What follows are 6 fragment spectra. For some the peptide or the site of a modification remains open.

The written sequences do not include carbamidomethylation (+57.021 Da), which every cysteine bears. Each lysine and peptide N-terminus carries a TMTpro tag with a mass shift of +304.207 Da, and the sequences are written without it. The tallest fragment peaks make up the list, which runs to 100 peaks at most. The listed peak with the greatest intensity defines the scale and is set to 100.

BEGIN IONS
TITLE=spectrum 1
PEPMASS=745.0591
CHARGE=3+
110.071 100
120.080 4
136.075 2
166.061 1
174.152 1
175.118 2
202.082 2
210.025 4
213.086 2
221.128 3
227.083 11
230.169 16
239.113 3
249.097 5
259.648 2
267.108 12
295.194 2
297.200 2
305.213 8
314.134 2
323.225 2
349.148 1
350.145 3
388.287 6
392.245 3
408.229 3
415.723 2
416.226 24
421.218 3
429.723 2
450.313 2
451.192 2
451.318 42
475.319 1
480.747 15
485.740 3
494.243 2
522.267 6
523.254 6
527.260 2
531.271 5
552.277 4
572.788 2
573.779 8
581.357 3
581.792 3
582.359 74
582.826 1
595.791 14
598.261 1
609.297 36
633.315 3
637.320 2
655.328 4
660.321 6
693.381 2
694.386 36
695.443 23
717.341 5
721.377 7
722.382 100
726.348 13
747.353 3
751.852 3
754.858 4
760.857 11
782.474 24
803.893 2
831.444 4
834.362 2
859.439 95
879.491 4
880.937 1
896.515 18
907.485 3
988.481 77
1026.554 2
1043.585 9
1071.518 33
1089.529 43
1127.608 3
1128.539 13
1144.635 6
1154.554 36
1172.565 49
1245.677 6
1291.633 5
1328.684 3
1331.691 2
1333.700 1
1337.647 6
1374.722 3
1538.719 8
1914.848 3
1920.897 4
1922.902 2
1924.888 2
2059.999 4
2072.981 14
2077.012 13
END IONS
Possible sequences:
1) SCGIHETTFNSIMK (very strong)
Modifications: only the fixed ones
Fragment matches: 722.382 b4 | 110.071 immonium H | 859.439 b5 | 988.481 b6 | 582.359 y2 | 1172.565 b8-H2O | 1089.529 b7 | 451.318 y1 | 609.297 b3 | 694.386 a4 | 1071.518 b7-H2O | 782.474 y4 | 695.443 y3 | 896.515 y5 | 595.791 b8++ | 726.348 b10++ | 267.108 int(HE) | 760.857 b11-H2O++ | 1043.585 y6 | 305.213 intact tag | 1538.719 b11 | 660.321 b9-H2O++ | 1245.677 y8 | 1144.635 y7 | 1337.647 b9 | 249.097 int(HE-H2O) | 717.341 b10-H2O++ | 831.444 a5 | 120.080 immonium F | 879.491 y5-NH3 | 552.277 b2 | 392.245 b1 | 1127.608 y7-NH3 | 485.740 b6-H2O++ | 421.218 b5-H2O++ | 1374.722 y9 | 239.113 int(HE-CO) | 202.082 int(NS) | 1026.554 y6-NH3 | 349.148 int(FNS)

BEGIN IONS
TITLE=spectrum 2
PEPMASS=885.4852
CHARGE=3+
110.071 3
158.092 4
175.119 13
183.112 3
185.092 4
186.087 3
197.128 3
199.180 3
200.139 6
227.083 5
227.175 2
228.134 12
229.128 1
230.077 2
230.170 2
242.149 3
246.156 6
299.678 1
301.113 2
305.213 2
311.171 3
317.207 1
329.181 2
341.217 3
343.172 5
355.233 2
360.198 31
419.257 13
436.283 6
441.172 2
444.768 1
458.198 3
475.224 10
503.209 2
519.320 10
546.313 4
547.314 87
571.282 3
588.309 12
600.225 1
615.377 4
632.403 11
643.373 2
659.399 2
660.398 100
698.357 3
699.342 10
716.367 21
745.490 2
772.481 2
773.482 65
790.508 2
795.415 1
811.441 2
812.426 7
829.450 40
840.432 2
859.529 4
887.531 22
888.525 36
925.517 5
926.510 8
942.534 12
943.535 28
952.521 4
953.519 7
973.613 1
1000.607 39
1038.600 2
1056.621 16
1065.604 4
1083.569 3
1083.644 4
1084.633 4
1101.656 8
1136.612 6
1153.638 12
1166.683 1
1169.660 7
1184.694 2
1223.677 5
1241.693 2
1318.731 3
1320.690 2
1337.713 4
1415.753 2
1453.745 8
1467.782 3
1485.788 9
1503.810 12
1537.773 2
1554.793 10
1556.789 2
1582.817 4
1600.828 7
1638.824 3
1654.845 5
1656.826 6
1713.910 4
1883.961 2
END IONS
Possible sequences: none found

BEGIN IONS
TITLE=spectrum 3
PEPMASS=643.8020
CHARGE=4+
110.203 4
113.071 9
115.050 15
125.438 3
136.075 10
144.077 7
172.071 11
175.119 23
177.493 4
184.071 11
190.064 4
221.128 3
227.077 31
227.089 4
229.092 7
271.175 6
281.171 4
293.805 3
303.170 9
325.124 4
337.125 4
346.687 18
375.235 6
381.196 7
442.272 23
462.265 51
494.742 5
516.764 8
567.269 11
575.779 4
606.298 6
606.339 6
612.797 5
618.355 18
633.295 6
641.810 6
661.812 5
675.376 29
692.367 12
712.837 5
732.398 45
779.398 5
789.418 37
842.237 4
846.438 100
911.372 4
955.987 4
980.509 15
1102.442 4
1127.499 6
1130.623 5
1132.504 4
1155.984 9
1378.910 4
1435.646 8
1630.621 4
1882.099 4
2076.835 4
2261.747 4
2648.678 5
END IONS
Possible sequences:
1) HYSSSRSGGGGGGGGCGGGGGVSSLR via the M+1 peak (strong)
Modifications: only the fixed ones
Fragment matches: 846.438 y10 | 462.265 y4 | 732.398 y8 | 789.418 y9 | 675.376 y7 | 442.272 b1 | 175.119 y1 | 346.687 b3++ | 618.355 y6 | 115.050 int(GG) | 692.367 b3 | 172.071 int(GGG) | 136.075 immonium Y | 303.170 b2++ | 381.196 b4-H2O++ | 229.092 int(GGGG) | 375.235 y3 | 271.175 y2-NH3 | 779.398 b4 | 281.171 y5++

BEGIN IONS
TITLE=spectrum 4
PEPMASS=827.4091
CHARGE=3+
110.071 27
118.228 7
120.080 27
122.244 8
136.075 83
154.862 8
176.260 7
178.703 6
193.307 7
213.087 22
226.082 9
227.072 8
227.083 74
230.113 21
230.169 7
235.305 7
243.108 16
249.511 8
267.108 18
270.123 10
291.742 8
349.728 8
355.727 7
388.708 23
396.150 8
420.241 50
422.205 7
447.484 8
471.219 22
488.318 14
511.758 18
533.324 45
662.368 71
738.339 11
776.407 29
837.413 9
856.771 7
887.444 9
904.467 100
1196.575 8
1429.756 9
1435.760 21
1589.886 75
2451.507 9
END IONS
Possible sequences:
1) DIENQYETQITQIEHEVS (strong)
Modifications: only the fixed ones
Fragment matches: 904.467 b5 | 136.075 immonium Y | 662.368 b3 | 420.241 b1 | 533.324 b2 | 776.407 b4 | 110.071 immonium H | 471.219 y4 | 230.113 int(TQ) | 267.108 int(EH) | 243.108 int(NQ) | 887.444 b5-NH3 | 1196.575 b7 | 396.150 int(EHE)

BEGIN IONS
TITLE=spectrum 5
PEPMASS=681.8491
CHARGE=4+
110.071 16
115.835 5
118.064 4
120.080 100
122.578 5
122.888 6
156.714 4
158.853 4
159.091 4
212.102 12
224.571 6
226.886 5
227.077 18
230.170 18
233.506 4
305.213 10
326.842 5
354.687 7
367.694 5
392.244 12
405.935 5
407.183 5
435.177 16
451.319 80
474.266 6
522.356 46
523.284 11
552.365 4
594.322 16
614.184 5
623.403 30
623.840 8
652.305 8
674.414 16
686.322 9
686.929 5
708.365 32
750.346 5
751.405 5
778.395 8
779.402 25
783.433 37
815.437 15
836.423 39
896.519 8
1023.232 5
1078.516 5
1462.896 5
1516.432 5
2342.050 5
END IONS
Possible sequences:
1) SMANAGPNTNGSQFFICTAK (very strong)
Modifications: only the fixed ones
Fragment matches: 120.080 immonium F | 451.319 y1 | 522.356 y2 | 836.423 b6 | 783.433 y4 | 708.365 b4 | 623.403 y3 | 779.402 b5 | 594.322 b3 | 212.102 int(PN) | 392.244 b1 | 523.284 b2 | 305.213 intact tag | 896.519 y5 | 751.405 a5

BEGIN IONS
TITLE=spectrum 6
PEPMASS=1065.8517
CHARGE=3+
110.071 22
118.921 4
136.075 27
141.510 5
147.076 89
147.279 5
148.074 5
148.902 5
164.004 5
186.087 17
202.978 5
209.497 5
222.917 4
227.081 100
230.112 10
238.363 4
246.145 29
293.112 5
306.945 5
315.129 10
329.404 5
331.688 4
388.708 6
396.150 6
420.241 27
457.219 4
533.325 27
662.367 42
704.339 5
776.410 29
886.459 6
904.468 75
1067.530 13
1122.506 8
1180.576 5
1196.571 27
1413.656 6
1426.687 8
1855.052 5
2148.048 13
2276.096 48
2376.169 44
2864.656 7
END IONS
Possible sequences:
1) DIENQYETQITQIEHEVSSSGQEVQ (strong)
Modifications: only the fixed ones
Fragment matches: 147.076 y1 | 904.468 b5 | 2276.096 b16 | 662.367 b3 | 776.410 b4 | 246.145 y2 | 420.241 b1 | 1196.571 b7 | 136.075 immonium Y | 533.325 b2 | 110.071 immonium H | 186.087 int(GQ) | 1067.530 b6 | 315.129 int(GQE) | 230.112 int(TQ) | 396.150 int(EHE) | 886.459 b5-H2O | 293.112 int(YE)

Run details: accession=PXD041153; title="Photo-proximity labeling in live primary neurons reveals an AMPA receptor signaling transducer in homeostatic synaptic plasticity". Sample origin: Rattus norvegicus. Photo-proximity labeling with antibody-conjugated flavin photocatalysts was used in live primary rat neurons to biotinylate and recover proteins near the GluA1 subunit of AMPA receptors. Enriched proteins were quantified by TMT multiplexed proteomics to find interactors, leading to a calcium sensor involved in homeostatic plasticity. The enzyme used for digestion was trypsin. Spectra from Orbitrap Exploris 480. Fragment peaks have been charge-reduced to 1+ wherever their charge could be determined.